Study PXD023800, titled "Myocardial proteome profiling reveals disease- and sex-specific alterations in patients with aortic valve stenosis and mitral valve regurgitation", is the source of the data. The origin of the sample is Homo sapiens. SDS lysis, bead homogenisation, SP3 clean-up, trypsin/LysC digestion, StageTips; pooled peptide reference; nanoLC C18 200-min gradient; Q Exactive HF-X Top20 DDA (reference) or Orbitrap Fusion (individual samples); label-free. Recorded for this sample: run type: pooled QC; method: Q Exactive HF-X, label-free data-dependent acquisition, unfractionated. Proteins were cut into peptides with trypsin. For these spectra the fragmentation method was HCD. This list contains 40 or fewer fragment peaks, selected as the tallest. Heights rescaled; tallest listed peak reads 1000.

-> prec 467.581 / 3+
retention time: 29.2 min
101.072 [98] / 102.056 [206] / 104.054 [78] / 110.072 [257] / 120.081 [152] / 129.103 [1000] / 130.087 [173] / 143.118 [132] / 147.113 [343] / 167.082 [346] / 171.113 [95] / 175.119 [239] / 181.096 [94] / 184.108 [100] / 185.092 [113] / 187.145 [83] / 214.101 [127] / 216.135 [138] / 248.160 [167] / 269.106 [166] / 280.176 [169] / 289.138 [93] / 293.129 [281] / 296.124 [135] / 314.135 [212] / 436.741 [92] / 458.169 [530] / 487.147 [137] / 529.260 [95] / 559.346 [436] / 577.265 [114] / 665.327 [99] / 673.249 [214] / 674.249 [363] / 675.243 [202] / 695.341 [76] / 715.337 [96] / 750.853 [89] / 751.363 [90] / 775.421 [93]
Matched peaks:
ion	m/z
y1	147.11
y2	248.16
y5	559.35
y5^2	280.18
y7	775.42
y8^2	436.74
b2	216.14
b5	529.26
y1-H2O	129.10
y1-NH3	130.09
b7-H2O	695.34
int(PSE-H2O)	296.12
int(PSE)	314.14
immonium E	102.06
Peptide call: SKPSEPSEPTITK
Reliability: very high
Could also be: none
Molecular formula: C60H101N15O23 | Calculated mass: 1399.7195 Da | Explained intensity: 43% | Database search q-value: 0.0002 | Protein match: Titin (TTN, Q8WZ42) | Location: 32130-32142 | Organism: Homo sapiens | Neutral mass: 1399.721 Da | Specificity: one end was not made by the enzyme